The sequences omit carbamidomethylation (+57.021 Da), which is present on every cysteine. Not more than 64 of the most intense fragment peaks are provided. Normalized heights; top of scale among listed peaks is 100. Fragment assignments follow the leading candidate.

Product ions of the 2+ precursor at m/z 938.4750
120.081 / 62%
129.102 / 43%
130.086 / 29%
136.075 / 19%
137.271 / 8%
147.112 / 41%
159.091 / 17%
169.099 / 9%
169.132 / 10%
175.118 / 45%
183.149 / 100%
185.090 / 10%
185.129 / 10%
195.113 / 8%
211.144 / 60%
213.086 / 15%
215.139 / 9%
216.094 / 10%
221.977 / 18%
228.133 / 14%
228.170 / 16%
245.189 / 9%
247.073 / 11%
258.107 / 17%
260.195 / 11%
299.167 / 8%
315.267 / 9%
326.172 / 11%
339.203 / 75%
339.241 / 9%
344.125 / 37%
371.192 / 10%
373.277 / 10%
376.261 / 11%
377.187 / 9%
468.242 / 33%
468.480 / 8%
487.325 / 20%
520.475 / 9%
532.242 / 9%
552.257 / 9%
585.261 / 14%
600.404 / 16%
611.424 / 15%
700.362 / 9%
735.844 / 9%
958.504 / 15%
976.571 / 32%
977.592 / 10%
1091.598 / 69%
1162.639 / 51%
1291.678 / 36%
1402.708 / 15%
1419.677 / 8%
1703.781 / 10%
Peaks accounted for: Imm-F 120.081, y1-H2O 129.102, y1-NH3 130.086, y1 147.112, b2 247.073, y2 260.195, internal ALN 299.167, b3 344.125, internal LQE 371.192, y3 373.277, internal PLQE 468.242, y4 487.325, b5 585.261, y5 600.404, y9 976.571, y10 1091.598, y11 1162.639, y12 1291.678, y13-NH3 1402.708
Likeliest peptide: MDPLQEAN(deam)GTFALNLLK
Estimated probability: 0.99
PTMs: deamidation on N8 | Calculated mass: 1874.9448 Da | Share of listed intensity explained: 46% | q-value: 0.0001 | Precursor neutral mass: 1874.935 Da

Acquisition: The biological source of the sample is Mus musculus. Sample details: material: male germ cells; fraction: fraction 3. Enzymatic digestion was performed using trypsin. These are HCD spectra acquired on Q Exactive HF.